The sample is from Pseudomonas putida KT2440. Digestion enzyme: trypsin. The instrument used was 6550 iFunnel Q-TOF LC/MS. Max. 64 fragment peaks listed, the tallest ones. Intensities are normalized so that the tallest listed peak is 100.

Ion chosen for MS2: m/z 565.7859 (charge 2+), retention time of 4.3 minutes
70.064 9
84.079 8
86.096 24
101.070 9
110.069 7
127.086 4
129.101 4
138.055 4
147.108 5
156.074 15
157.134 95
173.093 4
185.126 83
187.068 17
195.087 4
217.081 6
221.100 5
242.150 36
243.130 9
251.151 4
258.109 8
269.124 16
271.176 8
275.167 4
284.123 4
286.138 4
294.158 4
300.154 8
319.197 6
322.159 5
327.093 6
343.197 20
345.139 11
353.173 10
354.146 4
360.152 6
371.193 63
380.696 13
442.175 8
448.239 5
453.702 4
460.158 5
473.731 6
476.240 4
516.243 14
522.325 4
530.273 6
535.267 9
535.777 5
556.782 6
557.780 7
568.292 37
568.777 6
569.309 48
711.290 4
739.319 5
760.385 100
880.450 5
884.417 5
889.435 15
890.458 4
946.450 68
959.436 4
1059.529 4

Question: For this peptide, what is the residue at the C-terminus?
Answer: K (lysine).

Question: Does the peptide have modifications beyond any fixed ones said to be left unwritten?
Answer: Modifications to report: none.

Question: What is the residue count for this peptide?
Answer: 11 residues long.

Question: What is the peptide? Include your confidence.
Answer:
1) ALGEPQSETAK (99%)

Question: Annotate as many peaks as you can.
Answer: 319.197 -> y3 | 448.239 -> y4 | 535.267 -> y5 | 760.385 -> y7 | 380.696 -> y7++ | 889.435 -> y8 | 946.450 -> y9 | 473.731 -> y9++ | 1059.529 -> y10 | 530.273 -> y10++ | 185.126 -> b2 | 242.150 -> b3 | 371.193 -> b4 | 129.101 -> y1-H2O | 157.134 -> a2 | 343.197 -> a4 | 556.782 -> p-H2O++ | 173.093 -> int. TA | 217.081 -> int. SE | 284.123 -> int. GEP | 300.154 -> int. LGE | 345.139 -> int. QSE | 70.064 -> immonium P | 86.096 -> immonium L/I | 101.070 -> immonium Q

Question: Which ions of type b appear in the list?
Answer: b2, b3 and b4.

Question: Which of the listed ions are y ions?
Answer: y3, y4, y5, y7, y8, y9 and y10.

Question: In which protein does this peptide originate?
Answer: Cold shock-like protein CspD (cspD, Q88FS3), residues 77 to 87.

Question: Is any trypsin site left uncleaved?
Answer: There are none.